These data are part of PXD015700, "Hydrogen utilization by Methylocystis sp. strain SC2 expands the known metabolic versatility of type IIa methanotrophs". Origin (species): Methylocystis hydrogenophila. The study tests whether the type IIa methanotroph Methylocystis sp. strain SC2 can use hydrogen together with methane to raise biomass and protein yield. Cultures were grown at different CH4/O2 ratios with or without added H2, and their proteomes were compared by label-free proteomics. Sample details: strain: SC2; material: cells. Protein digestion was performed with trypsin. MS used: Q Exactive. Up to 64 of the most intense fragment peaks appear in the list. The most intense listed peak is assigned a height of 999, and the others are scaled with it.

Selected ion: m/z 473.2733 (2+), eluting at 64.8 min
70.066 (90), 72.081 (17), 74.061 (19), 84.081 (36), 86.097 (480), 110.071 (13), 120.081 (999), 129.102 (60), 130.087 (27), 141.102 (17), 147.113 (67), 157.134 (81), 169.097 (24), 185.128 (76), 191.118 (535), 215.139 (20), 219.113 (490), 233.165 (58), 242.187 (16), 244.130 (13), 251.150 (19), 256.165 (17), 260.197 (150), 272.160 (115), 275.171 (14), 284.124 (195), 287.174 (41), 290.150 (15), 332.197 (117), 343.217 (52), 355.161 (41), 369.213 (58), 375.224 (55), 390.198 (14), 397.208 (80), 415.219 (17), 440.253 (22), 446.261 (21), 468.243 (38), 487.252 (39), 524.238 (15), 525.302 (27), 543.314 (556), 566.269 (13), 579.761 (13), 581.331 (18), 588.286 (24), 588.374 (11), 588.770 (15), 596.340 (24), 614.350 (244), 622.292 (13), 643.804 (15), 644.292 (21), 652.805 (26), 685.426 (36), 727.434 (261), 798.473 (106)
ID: FALAPADLK (confident)
Chemical formula: C45H72N10O12; Monoisotopic mass: 944.5331 Da; Mass error: -1.1 ppm; Share of listed intensity explained: 88%; Cleavages seen: 8 of 8; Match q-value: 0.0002; Residues whose order the peaks leave open: none
Assigned peaks: {"y1 +K": 147.113, "y2 +L": 260.197, "y3 +D": 375.224, "y4 +A": 446.261, "y5 +P": 543.314, "y5++": 272.160, "y6 +A": 614.350, "y7 +L": 727.434, "y8 +A": 798.473, "b2 +FA": 219.113, "b3 +L": 332.197, "y1-H2O": 129.102, "y1-NH3": 130.087, "y2-H2O": 242.187, "y5-H2O": 525.302, "y6-H2O": 596.340, "a2": 191.118, "int AP-CO": 141.102, "int AL-CO": 157.134, "int AP": 169.097, "int AL": 185.128, "int ALA": 256.165, "int PAD": 284.124, "int APAD": 355.161, "int PADL": 397.208, "immonium P": 70.066, "immonium K-NH3": 84.081, "immonium L/I": 86.097, "immonium F": 120.081}